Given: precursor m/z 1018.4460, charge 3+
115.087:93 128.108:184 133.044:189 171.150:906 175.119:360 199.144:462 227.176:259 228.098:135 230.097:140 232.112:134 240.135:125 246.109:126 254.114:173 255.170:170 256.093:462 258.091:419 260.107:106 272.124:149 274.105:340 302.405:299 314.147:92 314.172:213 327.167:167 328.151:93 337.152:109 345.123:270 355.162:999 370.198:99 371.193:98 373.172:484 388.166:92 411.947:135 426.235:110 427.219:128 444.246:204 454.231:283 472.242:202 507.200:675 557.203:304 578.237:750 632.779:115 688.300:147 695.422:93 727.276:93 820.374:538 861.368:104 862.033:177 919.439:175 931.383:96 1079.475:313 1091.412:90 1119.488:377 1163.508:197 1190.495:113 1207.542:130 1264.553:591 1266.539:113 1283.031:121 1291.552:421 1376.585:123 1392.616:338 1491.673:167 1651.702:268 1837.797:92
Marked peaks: {"y1": 175.119, "y4": 507.200, "y5": 578.237, "y6": 820.374, "y7": 919.439, "y8": 1079.475, "y9": 1207.542, "y10": 1264.553, "y10++": 632.779, "y11": 1392.616, "y12": 1491.673, "y13": 1651.702, "y15": 1837.797, "y19++": 1119.488, "y22++": 1291.552, "b2": 199.144, "b3": 314.172, "b4": 371.193, "b5": 472.242, "y9-NH3": 1190.495, "y11-NH3++": 688.300, "y22-NH3++": 1283.031, "b5-H2O": 454.231, "a2": 171.150, "a5": 444.246, "internal-PC[Carbamidomethyl]-CO": 230.097, "internal-VC[Carbamidomethyl]-CO": 232.112, "internal-DGT-H2O": 256.093, "internal-PC[Carbamidomethyl]": 258.091, "internal-VC[Carbamidomethyl]": 260.107, "internal-VDG": 272.124, "internal-DGT": 274.105, "internal-QGQ": 314.147, "internal-PC[Carbamidomethyl]S": 345.123, "internal-VDGT": 373.172, "internal-C[Carbamidomethyl]VQ": 388.166, "internal-PC[Carbamidomethyl]SPD": 557.203, "C(cam) immonium": 133.044}
Peptide candidates:
1. VVDGTPC[Carbamidomethyl]SPDSTSVC[Carbamidomethyl]VQGQC[Carbamidomethyl]VK[GG]AGC[Carbamidomethyl]DR (confident, 99%)
Molecular formula: C119H197N39O47S4
Calculated mass: 3052.3107 Da
Error: +1.8 ppm
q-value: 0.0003
Source protein: A disintegrin and metalloproteinase with thrombospondin motifs 1 (ADAMTS1, Q9UHI8)
Species: Homo sapiens
Neutral mass: 3052.316 Da
Order not fixed by the main ion series: P6-S8, P9-T12, S13-V14, G24-D26

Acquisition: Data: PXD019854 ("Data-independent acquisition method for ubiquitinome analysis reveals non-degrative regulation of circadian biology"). Sample species: Homo sapiens. Experimental condition: strain: U2OS; material: cells; treatment: MG132 (proteasome inhibitor); dose: 10 µM; time: 4 h; medium: DMEM with 10% fetal bovine serum; extract: diGly (K-ε-GG) antibody enrichment; fraction: pool P2. enzyme=trypsin. Spectra from Q Exactive, fragmentation method HCD.